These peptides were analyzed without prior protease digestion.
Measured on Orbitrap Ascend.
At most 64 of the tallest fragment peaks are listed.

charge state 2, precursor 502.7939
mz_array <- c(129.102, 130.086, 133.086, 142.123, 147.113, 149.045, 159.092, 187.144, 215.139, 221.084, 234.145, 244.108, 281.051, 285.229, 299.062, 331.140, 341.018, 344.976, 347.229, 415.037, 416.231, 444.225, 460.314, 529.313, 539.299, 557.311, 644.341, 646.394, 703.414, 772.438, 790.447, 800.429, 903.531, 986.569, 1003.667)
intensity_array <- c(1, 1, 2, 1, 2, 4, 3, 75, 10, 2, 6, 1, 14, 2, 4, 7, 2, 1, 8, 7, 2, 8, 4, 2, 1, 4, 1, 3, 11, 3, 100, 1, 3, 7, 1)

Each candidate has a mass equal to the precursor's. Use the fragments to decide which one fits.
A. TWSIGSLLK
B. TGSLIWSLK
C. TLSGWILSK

Candidate C.

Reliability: almost certain, 99%
Fragment annotation: 790.447 = y7, 187.144 = a2, 703.414 = y6, 215.139 = b2, 444.225 = internal-LSGW, 347.229 = y3, 331.140 = internal-SGW, 234.145 = y2, 460.314 = y4, 903.531 = y8, 772.438 = y7-H2O, 159.092 = imm W, 646.394 = y5, 147.113 = y1, 244.108 = internal-GW, 129.102 = y1-H2O, 130.086 = y1-NH3